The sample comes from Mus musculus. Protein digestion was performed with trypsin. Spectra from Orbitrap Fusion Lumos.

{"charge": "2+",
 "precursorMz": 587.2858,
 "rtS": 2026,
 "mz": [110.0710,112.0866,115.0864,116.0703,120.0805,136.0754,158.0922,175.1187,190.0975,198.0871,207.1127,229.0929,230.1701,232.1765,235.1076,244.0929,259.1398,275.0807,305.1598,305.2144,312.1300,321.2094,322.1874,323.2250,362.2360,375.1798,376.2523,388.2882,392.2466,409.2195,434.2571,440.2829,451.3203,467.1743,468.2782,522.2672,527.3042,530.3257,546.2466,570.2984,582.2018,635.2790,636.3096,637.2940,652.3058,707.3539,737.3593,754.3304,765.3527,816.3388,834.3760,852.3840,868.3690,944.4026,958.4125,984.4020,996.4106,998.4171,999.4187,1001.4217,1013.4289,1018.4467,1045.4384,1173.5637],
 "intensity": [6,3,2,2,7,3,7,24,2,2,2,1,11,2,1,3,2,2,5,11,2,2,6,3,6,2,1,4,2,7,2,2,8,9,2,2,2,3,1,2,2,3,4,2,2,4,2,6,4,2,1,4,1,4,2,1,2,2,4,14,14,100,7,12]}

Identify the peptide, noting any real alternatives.
(+304.21)-GC(+57.02)NESFR, probability 99%

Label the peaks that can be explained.
- 175.1187: y1
- 322.1874: y2
- 409.2195: y3
- 652.3058: y5
- 362.2360: b1
- 522.2672: b2
- 636.3096: b3
- 765.3527: b4
- 852.3840: b5
- 158.0922: y1-NH3
- 305.1598: y2-NH3
- 635.2790: y5-NH3
- 834.3760: b5-H2O
- 737.3593: a4
- 1173.5637: p
- 112.0866: immonium R-NH3
- 120.0805: immonium F
- 305.2144: cleaved tag